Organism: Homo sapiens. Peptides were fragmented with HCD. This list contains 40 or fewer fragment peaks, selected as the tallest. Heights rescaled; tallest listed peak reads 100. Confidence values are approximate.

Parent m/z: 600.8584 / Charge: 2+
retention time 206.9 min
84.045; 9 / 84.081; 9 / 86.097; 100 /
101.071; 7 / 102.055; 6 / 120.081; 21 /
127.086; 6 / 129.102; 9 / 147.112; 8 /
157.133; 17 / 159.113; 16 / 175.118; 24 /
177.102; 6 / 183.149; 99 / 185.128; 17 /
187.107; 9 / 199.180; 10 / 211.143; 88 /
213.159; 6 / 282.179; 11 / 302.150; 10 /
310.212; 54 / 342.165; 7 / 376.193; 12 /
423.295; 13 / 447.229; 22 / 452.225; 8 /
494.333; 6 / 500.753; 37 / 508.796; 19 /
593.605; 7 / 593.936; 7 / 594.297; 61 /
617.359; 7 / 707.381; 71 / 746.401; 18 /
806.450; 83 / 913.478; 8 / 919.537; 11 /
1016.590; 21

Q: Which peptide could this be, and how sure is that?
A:
* IAPIVIFASNR (0.99)

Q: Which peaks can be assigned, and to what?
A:
  175.118 y1
  376.193 y3
  447.229 y4
  594.297 y5
  707.381 y6
  806.450 y7
  919.537 y8
  1016.590 y9
  508.796 y9++
  185.128 b2
  282.179 b3
  494.333 b5
  157.133 a2
  183.149 PI-CO internal
  211.143 PI internal
  213.159 IV internal
  310.212 PIV internal
  423.295 PIVI internal
  86.097 imm. L/I
  120.081 imm. F

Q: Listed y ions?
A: y1, y3, y4, y5, y6, y7, y8 and y9.

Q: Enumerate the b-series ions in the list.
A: b2, b3 and b5.